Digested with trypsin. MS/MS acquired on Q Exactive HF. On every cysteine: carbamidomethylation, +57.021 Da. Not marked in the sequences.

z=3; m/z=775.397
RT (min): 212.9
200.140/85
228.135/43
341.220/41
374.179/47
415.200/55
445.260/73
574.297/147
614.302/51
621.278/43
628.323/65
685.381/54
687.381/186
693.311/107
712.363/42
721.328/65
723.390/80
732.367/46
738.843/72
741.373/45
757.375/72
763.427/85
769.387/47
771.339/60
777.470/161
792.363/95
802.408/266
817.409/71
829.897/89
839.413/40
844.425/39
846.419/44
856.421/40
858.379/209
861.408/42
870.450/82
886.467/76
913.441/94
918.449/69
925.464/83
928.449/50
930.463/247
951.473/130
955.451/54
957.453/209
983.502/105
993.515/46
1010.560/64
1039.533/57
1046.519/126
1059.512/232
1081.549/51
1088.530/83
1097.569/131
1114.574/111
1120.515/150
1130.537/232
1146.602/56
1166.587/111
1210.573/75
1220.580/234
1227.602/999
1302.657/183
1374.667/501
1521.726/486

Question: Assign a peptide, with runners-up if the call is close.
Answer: NLLEPVHFFPAEQDLEAQAR - 99%

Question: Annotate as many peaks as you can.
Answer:
y4 445.260
y5 +E 574.297
y6 +L 687.381
y7 +D 802.408
y8 +Q 930.463
y9 +E 1059.512
y10 +A 1130.537
y11 +P 1227.602
y11 2+ 614.302
y12 +F 1374.667
y13 +F 1521.726
y14 2+ +H 829.897
b2 +NL 228.135
b3 +L 341.220
b9 1097.569
y8-NH3 913.441
y11-NH3 1210.573
a2 200.140
precursor-H2O 3+ 769.387
internal PVHFF 628.323

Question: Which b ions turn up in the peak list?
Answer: b2, b3 and b9.

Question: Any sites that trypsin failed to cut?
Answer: The peptide contains none.